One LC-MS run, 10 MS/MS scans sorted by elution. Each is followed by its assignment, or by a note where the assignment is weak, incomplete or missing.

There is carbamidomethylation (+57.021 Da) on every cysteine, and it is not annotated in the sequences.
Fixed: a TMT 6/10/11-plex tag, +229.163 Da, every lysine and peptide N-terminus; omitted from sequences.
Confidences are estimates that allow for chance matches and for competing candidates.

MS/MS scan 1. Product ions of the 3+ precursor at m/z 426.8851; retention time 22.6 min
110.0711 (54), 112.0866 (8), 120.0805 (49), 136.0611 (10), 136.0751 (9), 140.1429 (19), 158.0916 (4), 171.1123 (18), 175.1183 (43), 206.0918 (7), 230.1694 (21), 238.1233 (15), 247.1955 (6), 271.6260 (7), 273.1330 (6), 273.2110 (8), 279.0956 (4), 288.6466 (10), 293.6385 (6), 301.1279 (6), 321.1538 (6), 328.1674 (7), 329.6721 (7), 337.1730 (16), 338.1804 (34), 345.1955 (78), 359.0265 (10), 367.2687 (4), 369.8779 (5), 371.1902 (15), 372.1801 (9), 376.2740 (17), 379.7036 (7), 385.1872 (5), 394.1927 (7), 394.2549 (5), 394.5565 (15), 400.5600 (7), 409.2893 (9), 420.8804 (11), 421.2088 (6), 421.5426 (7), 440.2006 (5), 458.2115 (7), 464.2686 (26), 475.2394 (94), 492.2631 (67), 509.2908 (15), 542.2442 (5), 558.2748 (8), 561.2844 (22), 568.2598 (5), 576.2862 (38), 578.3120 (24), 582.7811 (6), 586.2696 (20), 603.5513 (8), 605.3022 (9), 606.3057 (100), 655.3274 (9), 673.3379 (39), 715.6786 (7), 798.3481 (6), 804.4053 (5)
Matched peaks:
175.12 y1+ +R
338.18 y2+ +Y
475.24 y3+ +H
238.12 y3++
576.29 y4+ +T
288.65 y4++
673.34 y5+ +P
337.17 y5++
394.19 y6++ +N
345.20 b1+ +D
492.26 b2+ +F
606.31 b3+ +N
804.41 b5+ +PT
158.09 y1-NH3+
321.15 y2-NH3+
458.21 y3-NH3+
558.27 y4-H2O+
655.33 y5-H2O+
328.17 y5-H2O++
385.19 y6-H2O++
464.27 a2+
578.31 a3+
420.88 parent-H2O+++
421.21 parent-NH3+++
273.13 internal HY-CO
301.13 internal HY
110.07 imm(H)
112.09 imm(R-NH3)
120.08 imm(F)
136.08 imm(Y)
230.17 intact tag
421.54 parent-NH3+++ M+1
Sequence: DFNPTHYR
Match probability: 0.99
Formula: C55[13C]4H84N15[15N]O16
Matched intensity: 73%
Backbone bonds with an ion: 7 of 7
Observed mass: 1277.633 Da
Residues the ladder does not order: none

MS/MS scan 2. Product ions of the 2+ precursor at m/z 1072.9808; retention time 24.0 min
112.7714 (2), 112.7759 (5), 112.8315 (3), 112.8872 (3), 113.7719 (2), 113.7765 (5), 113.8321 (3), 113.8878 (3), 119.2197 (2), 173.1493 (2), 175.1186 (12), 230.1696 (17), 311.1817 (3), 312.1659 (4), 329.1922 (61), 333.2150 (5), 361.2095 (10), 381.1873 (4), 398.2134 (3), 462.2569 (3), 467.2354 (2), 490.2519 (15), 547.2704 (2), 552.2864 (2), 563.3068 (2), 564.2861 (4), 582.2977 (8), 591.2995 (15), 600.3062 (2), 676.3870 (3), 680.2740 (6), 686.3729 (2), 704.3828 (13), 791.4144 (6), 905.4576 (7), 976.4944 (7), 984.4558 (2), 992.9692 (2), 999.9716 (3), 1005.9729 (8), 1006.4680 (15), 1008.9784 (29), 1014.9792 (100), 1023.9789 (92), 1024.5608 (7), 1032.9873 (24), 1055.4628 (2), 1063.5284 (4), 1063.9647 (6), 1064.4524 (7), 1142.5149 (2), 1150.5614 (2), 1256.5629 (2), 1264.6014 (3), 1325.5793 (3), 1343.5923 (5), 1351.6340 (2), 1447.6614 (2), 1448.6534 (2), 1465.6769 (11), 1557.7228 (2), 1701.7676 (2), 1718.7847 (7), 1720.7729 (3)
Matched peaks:
175.12 y1+ +R
329.19 y3+ +PG
680.27 y6+ +PSS[Phospho]
361.21 b1+ +M
490.25 b2+ +E
591.30 b3+ +T
704.38 b4+ +I
791.41 b5+ +S
905.46 b6+ +N
976.49 b7+ +A
1063.53 b8+ +S
1150.56 b9+ +S
1264.60 b10+ +N
1351.63 b11+ +S
1465.68 b12+ +N
311.18 y3-H2O+
312.17 y3-NH3+
398.21 y4-H3PO4+
582.30 y6-H3PO4+
984.46 y10-H3PO4+
1142.51 y12-H3PO4+
1256.56 y13-H3PO4+
1343.59 y14-H3PO4+
1557.72 y16-H3PO4+
686.37 b4-H2O+
1447.66 b12-H2O+
1448.65 b12-NH3+
1718.78 b15-H3PO4+
333.22 a1+
462.26 a2+
563.31 a3+
676.39 a4+
1023.98 parent-H3PO4++
1063.96 parent-H2O++
1064.45 parent-NH3++
230.17 intact tag
Sequence: METISNASSNSNPSS[Phospho]PGR
Match probability: 0.98
Formula: C79[13C]4H139N25[15N]O36PS
Matched intensity: 59%
Backbone bonds with an ion: 14 of 17
Observed mass: 2143.947 Da
Residues the ladder does not order: P13-S15, P16-G17

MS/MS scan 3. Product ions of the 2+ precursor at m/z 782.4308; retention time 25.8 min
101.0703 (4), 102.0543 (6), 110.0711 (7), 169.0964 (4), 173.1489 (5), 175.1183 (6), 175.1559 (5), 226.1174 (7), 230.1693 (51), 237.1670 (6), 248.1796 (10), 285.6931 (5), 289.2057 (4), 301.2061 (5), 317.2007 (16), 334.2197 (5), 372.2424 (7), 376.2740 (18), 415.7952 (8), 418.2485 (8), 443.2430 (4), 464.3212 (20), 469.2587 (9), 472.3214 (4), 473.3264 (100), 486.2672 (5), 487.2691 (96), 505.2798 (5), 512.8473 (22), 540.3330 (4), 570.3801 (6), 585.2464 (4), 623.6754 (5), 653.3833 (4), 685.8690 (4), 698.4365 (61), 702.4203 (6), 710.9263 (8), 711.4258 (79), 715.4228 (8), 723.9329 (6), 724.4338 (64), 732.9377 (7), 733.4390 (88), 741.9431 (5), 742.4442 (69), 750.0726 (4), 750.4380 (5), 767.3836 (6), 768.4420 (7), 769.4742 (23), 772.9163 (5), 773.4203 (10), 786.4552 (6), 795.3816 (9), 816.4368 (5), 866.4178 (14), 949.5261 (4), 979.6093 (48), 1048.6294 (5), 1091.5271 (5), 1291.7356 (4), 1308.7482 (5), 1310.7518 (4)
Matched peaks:
376.27 y1+ +K
473.33 y2+ +P
698.44 y4+ +PQ
769.47 y5+ +A
979.61 y7+ +PI
317.20 b1+ +S
418.25 b2+ +T
585.25 b3+ +S[Phospho]
795.38 b5+ +PI
866.42 b6+ +A
1091.53 b8+ +PQ
1048.63 y8-H3PO4+
487.27 b3-H3PO4+
768.44 b6-H3PO4+
289.21 a1+
767.38 a5+
733.44 parent-H3PO4++
773.42 parent-H2O++
169.10 internal AP
226.12 internal PQ
101.07 imm(Q)
230.17 intact tag
Sequence: STS[Phospho]PIAPQPK
Match probability: 0.99
Formula: C61[13C]8H117N14[15N]2O22P
Matched intensity: 56%
Backbone bonds with an ion: 7 of 9
Observed mass: 1562.847 Da
Residues the ladder does not order: P4-I5, P7-Q8

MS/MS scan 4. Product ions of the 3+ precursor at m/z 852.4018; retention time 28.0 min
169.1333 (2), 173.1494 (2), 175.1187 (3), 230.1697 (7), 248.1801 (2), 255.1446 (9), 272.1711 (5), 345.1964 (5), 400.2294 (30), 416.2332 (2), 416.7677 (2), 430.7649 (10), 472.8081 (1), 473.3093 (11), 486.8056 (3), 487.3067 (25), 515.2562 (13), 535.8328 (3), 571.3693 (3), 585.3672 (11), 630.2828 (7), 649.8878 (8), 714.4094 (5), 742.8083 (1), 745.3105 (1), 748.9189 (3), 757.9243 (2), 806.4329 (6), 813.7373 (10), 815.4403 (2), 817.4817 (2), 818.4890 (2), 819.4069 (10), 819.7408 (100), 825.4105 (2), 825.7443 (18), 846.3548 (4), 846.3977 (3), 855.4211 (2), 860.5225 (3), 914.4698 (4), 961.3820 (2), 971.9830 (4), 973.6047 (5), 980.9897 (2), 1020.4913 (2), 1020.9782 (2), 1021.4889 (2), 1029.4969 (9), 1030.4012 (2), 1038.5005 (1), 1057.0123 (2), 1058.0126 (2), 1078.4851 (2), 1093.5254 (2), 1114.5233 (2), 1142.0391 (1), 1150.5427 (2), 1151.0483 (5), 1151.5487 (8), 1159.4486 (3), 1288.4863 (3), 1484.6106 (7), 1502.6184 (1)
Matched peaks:
175.12 y1+ +R
272.17 y2+ +P
400.23 y4+ +GA
515.26 y5+ +D
630.28 y6+ +D
745.31 y7+ +D
846.35 y8+ +T
961.38 y9+ +D
345.20 b1+ +D
416.23 b2+ +A
860.52 b4+ +SK
430.76 b4++
973.60 b5+ +I
487.31 b5++
535.83 b6++ +P
585.37 b7++ +V
649.89 b8++ +E
714.41 b9++ +E
855.42 b11++ +S[Phospho]D
1020.98 b14++ +TDD
1078.49 b15++ +D
255.14 y2-NH3+
1030.40 y10-H3PO4+
1159.45 y11-H3PO4+
1288.49 y12-H3PO4+
1484.61 y14-H3PO4+
742.81 y14-H3PO4++
1021.49 y17-H3PO4++
1057.01 y18-H3PO4++
748.92 b10-H3PO4++
806.43 b11-H3PO4++
914.47 b13-H3PO4++
971.98 b14-H3PO4++
1029.50 b15-H3PO4++
1058.01 b16-H3PO4++
1093.53 b17-H3PO4++
819.74 parent-H3PO4+++
846.40 parent-H2O+++
230.17 intact tag
Sequence: DASKIPVEES[Phospho]DTDDDGAPR
Match probability: 0.99
Formula: C97[13C]8H170N25[15N]2O44P
Matched intensity: 77%
Backbone bonds with an ion: 16 of 18
Observed mass: 2554.184 Da
Residues the ladder does not order: S3-K4, G16-A17

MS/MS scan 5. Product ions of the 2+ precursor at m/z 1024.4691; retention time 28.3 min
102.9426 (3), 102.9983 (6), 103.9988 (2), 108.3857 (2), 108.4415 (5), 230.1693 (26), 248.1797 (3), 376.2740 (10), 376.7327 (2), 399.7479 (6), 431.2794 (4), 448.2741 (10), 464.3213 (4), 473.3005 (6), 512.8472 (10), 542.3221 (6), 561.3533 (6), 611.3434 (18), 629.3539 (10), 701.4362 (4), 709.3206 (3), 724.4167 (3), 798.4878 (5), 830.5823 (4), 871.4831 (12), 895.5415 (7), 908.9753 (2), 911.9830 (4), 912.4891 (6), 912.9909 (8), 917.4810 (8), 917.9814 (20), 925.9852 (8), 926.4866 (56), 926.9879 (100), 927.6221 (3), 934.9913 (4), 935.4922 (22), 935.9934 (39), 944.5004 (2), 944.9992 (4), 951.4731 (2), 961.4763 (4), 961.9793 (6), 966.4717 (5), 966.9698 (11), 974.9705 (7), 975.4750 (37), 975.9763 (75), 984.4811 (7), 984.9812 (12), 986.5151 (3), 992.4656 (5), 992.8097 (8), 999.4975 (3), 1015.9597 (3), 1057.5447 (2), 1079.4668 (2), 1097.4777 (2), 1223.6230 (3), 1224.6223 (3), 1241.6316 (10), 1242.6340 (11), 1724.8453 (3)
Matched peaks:
376.27 y1+ +K
561.35 y3+ +GQ
724.42 y4+ +Y
871.48 y5+ +F
986.52 y6+ +D
1057.54 y7+ +A
1241.63 y9+ +PS
473.30 b2+ +SR
1223.62 y9-H2O+
542.32 b3-H3PO4+
709.32 b4-H3PO4+
1079.47 b8-H3PO4+
975.48 parent-H3PO4++
1015.96 parent-NH3++
230.17 intact tag
975.98 parent-H3PO4++ M+1
1224.62 y9-H2O+ M+1
1242.63 y9+ M+1
Sequence: SRS[Phospho]S[Phospho]PSADFYGQK
Match probability: 0.60
Other possibilities: SRSS[Phospho]PS[Phospho]ADFYGQK (prob. 0.15); SRS[Phospho]SPS[Phospho]ADFYGQK (prob. 0.10); S[Phospho]RSS[Phospho]PSADFYGQK (prob. 0.10)
Observed mass: 2046.924 Da

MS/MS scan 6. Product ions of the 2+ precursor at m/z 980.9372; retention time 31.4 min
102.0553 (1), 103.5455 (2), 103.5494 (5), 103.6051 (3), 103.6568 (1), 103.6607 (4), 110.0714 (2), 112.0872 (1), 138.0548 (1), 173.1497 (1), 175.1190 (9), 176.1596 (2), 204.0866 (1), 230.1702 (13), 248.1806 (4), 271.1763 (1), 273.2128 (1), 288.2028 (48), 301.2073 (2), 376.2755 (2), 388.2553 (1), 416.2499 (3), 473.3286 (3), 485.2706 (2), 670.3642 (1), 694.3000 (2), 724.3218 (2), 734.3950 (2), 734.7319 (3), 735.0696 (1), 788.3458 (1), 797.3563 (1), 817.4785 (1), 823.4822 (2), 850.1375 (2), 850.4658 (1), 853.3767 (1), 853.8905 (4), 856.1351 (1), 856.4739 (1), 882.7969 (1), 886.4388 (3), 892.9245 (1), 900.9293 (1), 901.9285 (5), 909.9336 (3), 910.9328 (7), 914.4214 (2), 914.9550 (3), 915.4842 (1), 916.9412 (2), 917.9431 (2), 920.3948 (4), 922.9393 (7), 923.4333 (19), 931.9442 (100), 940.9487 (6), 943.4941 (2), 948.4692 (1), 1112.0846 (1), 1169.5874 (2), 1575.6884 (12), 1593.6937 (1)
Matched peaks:
175.12 y1+ +R
288.20 y2+ +L
694.30 y5+ +MCD
920.39 y7+ +PE
416.25 b1+ +W
271.18 y2-NH3+
724.32 y13-H3PO4++
485.27 b2-H3PO4+
943.49 b7-H3PO4+
1169.59 b9-H3PO4+
1575.69 b12-H3PO4+
788.35 b12-H3PO4++
388.26 a1+
931.94 parent-H3PO4++
102.06 imm(E)
112.09 imm(R-NH3)
230.17 intact tag
Sequence: WS[Phospho]TSGGRPEMCDLR
Match probability: 0.55
Other possibilities: WSTS[Phospho]GGRPEMCDLR (prob. 0.20); WST[Phospho]SGGRPEMCDLR (prob. 0.15)
Observed mass: 1959.860 Da

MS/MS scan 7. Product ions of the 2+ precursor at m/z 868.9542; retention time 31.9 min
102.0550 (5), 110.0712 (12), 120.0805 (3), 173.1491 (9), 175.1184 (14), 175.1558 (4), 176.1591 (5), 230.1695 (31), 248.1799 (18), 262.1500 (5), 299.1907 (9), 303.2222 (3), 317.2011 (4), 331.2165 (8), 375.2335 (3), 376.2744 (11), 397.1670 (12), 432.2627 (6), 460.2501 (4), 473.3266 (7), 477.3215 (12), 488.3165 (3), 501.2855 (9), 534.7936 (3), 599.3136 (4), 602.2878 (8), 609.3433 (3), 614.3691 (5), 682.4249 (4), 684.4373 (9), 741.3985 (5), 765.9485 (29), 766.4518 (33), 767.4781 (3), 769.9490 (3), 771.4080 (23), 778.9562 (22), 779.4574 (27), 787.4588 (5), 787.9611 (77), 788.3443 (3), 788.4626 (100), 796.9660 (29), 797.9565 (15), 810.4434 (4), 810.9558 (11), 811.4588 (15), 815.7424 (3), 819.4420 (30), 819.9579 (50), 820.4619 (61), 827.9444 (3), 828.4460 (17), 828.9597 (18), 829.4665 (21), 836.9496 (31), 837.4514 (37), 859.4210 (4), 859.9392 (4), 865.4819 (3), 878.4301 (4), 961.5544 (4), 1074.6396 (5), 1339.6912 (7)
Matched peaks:
175.12 y1+ +R
262.15 y2+ +S
375.23 y3+ +L
488.32 y4+ +L
684.44 y6+ +PV
331.22 b1+ +T
432.26 b2+ +T
767.48 y7-CH4SO+
961.55 y9-CH4SO+
1074.64 y10-CH4SO+
501.29 b3-H3PO4+
614.37 b4-H3PO4+
303.22 a1+
819.96 parent-H3PO4++
836.95 parent-CH4SO++
859.94 parent-H2O++
110.07 imm(H)
230.17 intact tag
820.46 parent-H3PO4++ M+1
837.45 parent-CH4SO++ M+1
Sequence: TTS[Phospho]LGHM[Oxidation]PVLLSR
Match probability: 0.90
Formula: C69[13C]4H127N19[15N]O24PS
Matched intensity: 32%
Backbone bonds with an ion: 7 of 12
Observed mass: 1735.894 Da
Residues the ladder does not order: S3-M7, P8-V9

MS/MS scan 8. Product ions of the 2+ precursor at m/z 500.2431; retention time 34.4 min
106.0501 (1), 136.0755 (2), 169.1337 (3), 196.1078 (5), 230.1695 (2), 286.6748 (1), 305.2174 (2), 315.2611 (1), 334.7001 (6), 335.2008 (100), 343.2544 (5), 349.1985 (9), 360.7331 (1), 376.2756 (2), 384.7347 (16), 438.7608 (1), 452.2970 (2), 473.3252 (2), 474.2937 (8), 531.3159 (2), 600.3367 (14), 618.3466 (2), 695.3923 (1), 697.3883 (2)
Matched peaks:
106.05 y1+ +S
343.25 b1+ +L
474.29 b2+ +M
531.32 b3+ +G
600.34 b4-H3PO4+
697.39 b5-H3PO4+
315.26 a1+
230.17 intact tag
Sequence: LMGS[Phospho]PVS
Match probability: 0.95
Formula: C37[13C]4H72N8[15N]O15PS
Matched intensity: 18%
Backbone bonds with an ion: 4 of 6
Observed mass: 998.472 Da
Residues the ladder does not order: S4-V6

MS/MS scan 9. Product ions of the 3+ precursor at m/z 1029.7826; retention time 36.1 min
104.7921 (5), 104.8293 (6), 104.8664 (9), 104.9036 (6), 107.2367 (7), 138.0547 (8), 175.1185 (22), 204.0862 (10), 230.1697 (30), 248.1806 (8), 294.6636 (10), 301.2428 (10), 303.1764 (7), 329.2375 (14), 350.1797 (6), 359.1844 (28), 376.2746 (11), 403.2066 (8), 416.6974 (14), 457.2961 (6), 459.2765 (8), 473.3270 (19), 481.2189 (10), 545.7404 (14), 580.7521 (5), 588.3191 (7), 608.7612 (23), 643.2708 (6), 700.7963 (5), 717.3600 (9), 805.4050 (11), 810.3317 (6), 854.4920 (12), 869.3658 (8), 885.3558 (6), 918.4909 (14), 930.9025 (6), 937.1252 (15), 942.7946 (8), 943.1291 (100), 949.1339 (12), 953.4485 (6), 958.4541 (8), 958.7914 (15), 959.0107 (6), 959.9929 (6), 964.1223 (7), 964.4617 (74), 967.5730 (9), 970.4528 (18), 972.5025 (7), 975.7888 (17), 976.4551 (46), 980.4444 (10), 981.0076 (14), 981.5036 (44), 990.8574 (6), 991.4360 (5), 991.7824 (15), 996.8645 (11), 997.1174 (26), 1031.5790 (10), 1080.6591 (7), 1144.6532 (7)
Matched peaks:
175.12 y1+ +R
303.18 y2+ +Q
459.28 y3+ +R
588.32 y4+ +E
294.66 y4++
717.36 y5+ +E
359.18 y5++
416.70 y6++ +D
481.22 y7++ +E
545.74 y8++ +E
329.24 b1+ +V
457.30 b2+ +Q
805.41 b6+
918.49 b7+ +L
1031.58 b8+ +I
1144.65 b9+ +L
350.18 y5-H2O++
608.76 y10-H3PO4++
854.49 b7-CH4SO+
967.57 b8-CH4SO+
1080.66 b9-CH4SO+
301.24 a1+
997.12 parent-H3PO4+++
230.17 intact tag
Sequence: VQSGM[Oxidation]GLILQGYNS[Phospho]GS[Phospho]EEDEERQR
Match probability: 0.80
Other possibilities: VQSGM[Oxidation]GLILQGY[Phospho]NSGS[Phospho]EEDEERQR (prob. 0.15)
Observed mass: 3086.326 Da

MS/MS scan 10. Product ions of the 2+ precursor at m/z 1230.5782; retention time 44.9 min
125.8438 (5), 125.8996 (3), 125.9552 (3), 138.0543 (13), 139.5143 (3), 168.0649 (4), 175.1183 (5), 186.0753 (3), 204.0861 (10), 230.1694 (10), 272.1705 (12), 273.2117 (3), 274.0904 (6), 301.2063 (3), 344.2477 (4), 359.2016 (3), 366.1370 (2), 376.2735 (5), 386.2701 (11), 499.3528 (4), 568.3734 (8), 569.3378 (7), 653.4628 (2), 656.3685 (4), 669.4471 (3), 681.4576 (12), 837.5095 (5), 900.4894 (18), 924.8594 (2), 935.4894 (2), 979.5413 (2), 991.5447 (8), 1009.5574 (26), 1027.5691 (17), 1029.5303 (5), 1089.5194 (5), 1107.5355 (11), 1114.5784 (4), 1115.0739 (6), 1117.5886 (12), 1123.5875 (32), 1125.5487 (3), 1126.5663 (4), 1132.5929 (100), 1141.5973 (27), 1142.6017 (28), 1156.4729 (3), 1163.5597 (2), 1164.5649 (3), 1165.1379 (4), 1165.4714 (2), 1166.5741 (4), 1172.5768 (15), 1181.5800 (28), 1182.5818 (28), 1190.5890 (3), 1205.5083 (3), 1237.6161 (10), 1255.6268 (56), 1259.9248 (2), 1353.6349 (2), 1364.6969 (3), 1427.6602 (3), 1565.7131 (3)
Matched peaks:
175.12 y1+ +R
272.17 y2+ +P
359.20 y3+ +S
569.34 y5+ +PL
656.37 y6+ +S
900.49 y8+ +PF
1029.53 y9+ +E
1255.63 y11+ +PE
1427.66 y13+ +GD
386.27 b1+ +R
499.35 b2+ +L
1205.51 b8+
1237.62 y11-H2O+
1353.63 y12-NH3+
568.37 b3-H3PO4+
681.46 b4-H3PO4+
935.49 b6-H3PO4+
1107.54 b8-H3PO4+
1181.58 parent-H3PO4++
230.17 intact tag
Sequence: RLS[Phospho]ISS[Phospho]GDPEEPFSPLSPR
Match probability: 0.60
Other possibilities: RLS[Phospho]IS[Phospho]SGDPEEPFSPLSPR (prob. 0.35)
Observed mass: 2459.142 Da

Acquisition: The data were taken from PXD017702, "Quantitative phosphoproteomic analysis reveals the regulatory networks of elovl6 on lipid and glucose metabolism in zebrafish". Sample species: Danio rerio. Sample conditions: material: liver; extract: IMAC phosphopeptide enrichment; tmt mix: wild type and elovl6 knockout livers. enzyme=trypsin. These are HCD spectra acquired on Q Exactive Plus.